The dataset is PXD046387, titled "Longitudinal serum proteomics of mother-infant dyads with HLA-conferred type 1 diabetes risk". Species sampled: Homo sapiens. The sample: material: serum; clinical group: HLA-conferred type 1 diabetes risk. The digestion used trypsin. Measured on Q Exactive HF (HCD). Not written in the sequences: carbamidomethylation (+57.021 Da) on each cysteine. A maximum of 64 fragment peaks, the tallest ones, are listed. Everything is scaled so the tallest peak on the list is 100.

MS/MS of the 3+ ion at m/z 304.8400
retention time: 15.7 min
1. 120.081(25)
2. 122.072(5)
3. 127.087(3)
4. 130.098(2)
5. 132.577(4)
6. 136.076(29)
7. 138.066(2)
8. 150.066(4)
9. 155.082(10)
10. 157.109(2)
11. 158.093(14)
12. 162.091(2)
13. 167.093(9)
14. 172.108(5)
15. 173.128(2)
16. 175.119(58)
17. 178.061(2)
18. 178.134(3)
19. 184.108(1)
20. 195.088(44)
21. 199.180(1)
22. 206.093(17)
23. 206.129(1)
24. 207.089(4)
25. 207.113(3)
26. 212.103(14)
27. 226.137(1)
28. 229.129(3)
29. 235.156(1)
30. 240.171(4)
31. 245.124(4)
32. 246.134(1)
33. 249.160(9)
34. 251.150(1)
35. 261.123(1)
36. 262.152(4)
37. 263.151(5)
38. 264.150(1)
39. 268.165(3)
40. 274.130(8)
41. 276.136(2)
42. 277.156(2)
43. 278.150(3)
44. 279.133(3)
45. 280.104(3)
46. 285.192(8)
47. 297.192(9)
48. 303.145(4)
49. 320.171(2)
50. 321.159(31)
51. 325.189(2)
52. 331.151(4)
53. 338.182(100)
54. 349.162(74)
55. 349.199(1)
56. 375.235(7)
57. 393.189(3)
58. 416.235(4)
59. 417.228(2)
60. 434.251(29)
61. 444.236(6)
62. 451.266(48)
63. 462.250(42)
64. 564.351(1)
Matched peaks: 127.087 int GP-CO, 136.076 imm. Y, 155.082 int GP, 157.109 y1-H2O+, 158.093 y1-NH3+, 167.093 a2+, 175.119 y1+, 195.088 b2+, 212.103 int GPG, 226.137 y3++, 249.160 int IY-CO, 268.165 int PGL, 274.130 b3-H2O+, 277.156 int IY, 320.171 y2-H2O+, 321.159 y2-NH3+, 325.189 int GPGL, 331.151 b4-H2O+, 338.182 y2+, 349.162 b4+, 434.251 a5+, 444.236 b5-H2O+, 451.266 y3+, 462.250 b5+, 564.351 y4+
Suggested sequence: HGPGLIYR - 99%
Molecular formula: C42H65N13O10
Theoretical neutral mass: 911.4977 Da
Precursor error: +0.5 ppm
Bonds covered: 5 of 7
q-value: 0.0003
Protein match: Alpha-2-HS-glycoprotein (AHSG, P02765)
Protein positions: 21-28
Taxon: Homo sapiens
Peptide ends: one end was not made by the enzyme
Stretches of unproven order: H1-G2, P3-G4